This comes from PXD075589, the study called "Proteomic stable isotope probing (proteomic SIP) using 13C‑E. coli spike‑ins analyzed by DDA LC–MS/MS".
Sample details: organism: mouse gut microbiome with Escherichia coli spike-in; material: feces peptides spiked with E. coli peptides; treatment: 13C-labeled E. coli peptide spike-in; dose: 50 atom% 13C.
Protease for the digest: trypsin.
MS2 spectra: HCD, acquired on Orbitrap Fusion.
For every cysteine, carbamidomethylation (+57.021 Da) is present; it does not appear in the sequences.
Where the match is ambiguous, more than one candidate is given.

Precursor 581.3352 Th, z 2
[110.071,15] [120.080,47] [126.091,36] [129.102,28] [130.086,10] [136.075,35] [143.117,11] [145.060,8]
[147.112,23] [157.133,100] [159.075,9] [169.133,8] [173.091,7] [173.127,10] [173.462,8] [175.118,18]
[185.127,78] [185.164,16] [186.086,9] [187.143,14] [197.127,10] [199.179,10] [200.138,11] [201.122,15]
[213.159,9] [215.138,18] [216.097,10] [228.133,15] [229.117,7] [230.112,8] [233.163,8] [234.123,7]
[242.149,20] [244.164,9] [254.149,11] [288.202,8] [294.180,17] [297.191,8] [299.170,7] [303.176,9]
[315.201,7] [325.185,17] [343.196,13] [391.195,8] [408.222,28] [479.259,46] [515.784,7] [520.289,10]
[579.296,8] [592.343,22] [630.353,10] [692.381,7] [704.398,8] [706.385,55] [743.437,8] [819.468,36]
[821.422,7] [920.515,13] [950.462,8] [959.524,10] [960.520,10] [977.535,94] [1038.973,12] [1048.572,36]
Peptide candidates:
1) LAGTLNLANFK, 0.99
Modifications: none; Chemical formula: C53H88N14O15; Monoisotopic mass: 1160.6554 Da; Mass error: +0.4 ppm; Bonds covered: 10 of 10; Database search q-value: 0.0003; Order not fixed by the main ion series: none
Assignments: y1 147.112 | y2 294.180 | y3 408.222 | y4 479.259 | y5 592.343 | y6 706.385 | y7 819.468 | y8 920.515 | y9 977.535 | y10 1048.572 | b2 185.127 | b3 242.149 | b4 343.196 | y1-18 129.102 | y1-17 130.086 | y3-17 391.195 | y9-18 959.524 | y10-18^2 515.784 | b4-18 325.185 | a2 157.133 | a4 315.201 | int GT 159.075 | int AN 186.086 | int TL-28 187.143 | int TL-18 197.127 | int LN-28 200.138 | int TL 215.138 | int LN 228.133 | int AGT 230.112 | int NLA 299.170 | F immonium 120.080 | y9-18 13C 960.520